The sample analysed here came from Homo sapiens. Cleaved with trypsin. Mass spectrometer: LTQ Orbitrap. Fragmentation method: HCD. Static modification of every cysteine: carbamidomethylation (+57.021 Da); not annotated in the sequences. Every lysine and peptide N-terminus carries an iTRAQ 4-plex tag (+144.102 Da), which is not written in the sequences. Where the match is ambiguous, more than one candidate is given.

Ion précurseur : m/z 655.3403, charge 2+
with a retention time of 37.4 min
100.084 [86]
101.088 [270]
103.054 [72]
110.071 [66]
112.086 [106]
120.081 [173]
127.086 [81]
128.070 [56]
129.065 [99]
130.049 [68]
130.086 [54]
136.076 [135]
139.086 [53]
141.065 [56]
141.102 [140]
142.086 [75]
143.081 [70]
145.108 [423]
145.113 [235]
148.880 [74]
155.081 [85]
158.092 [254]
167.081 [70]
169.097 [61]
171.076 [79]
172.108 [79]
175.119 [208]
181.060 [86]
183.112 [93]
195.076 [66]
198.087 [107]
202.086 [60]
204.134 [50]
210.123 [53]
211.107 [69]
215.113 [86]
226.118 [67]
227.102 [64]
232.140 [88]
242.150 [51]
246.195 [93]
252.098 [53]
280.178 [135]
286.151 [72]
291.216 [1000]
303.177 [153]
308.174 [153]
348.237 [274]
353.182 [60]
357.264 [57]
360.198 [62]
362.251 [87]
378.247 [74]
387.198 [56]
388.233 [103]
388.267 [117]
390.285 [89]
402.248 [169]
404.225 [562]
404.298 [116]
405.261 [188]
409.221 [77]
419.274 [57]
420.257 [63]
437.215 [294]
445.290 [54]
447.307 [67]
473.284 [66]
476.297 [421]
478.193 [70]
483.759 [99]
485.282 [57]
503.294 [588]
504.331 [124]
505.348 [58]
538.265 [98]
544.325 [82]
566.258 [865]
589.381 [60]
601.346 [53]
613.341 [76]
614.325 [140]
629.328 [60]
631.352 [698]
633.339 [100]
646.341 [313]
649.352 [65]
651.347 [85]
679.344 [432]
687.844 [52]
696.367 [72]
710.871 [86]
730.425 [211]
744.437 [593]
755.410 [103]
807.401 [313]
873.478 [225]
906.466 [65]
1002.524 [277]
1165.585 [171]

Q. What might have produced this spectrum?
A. YEELQVTAGR (90%)

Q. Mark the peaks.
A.
- 175.119: y1 +R
- 232.140: y2 +G
- 303.177: y3 +A
- 404.225: y4 +T
- 503.294: y5 +V
- 631.352: y6 +Q
- 744.437: y7 +L
- 873.478: y8 +E
- 1002.524: y9 +E
- 308.174: b1 +Y
- 437.215: b2 +E
- 566.258: b3 +E
- 679.344: b4 +L
- 807.401: b5 +Q
- 906.466: b6 +V
- 158.092: y1-NH3
- 215.113: y2-NH3
- 286.151: y3-NH3
- 387.198: y4-NH3
- 485.282: y5-H2O
- 613.341: y6-H2O
- 614.325: y6-NH3
- 280.178: a1
- 409.221: a2
- 538.265: a3
- 651.347: a4
- 646.341: precursor-H2O++
- 129.065: AG internal
- 242.150: LQ internal
- 112.086: imm R-NH3
- 136.076: imm Y
- 145.108: tag ion

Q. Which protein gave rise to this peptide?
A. Keratin, type II cytoskeletal 75 (KRT75, O95678), residues 346 to 355 (other genes whose proteins hold it: 2).

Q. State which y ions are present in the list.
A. y1, y2, y3, y4, y5, y6, y7, y8 and y9.

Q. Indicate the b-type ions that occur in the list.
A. b1, b2, b3, b4, b5 and b6.